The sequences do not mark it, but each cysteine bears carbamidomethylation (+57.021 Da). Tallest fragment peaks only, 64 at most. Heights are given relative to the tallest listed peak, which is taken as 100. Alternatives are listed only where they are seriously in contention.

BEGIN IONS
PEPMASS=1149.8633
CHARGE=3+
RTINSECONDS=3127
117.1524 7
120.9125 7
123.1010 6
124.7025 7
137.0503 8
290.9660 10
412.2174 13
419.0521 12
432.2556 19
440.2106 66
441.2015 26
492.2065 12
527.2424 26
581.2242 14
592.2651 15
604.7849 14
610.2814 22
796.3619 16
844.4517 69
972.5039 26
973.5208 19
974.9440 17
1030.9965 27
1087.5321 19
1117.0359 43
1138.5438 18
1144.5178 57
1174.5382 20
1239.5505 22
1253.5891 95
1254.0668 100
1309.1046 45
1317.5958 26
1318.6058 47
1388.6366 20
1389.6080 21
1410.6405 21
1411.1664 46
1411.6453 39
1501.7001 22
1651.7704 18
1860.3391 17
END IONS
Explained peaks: y4 (432.2556); y8 (844.4517); y9 +Q (972.5039); y10 +D (1087.5321); y12 +DD (1317.5958); y13 +A (1388.6366); y14 +L (1501.7001); y20 2+ (1117.0359); y21 2+ +D (1174.5382); y23 2+ +GT (1253.5891); y25 2+ +WQ (1410.6405); b4 (440.2106); b5 +S (527.2424); y24-NH3 2+ (1309.1046); b6-H2O (610.2814); b7-H2O (796.3619); a4 (412.2174)
Call: [Gln->pyro-Glu]-QTLNSTWQGTDLMHNHVLADDDQPSLDSLGR [0.90]
Chemical formula: C145H223N43O53S | Precursor error: -3.4 ppm | Backbone bonds with an ion: 13 of 30 | Protein: Rho guanine nucleotide exchange factor 7 (ARHGEF7, Q14155) | Residues whose order the peaks leave open: Q1-N4, W7-Q8, G9-T10, L12-V17, P24-D27, S28-R31

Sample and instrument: Sample: Homo sapiens. The peptides result from digestion with trypsin. Fragment ions were generated by HCD.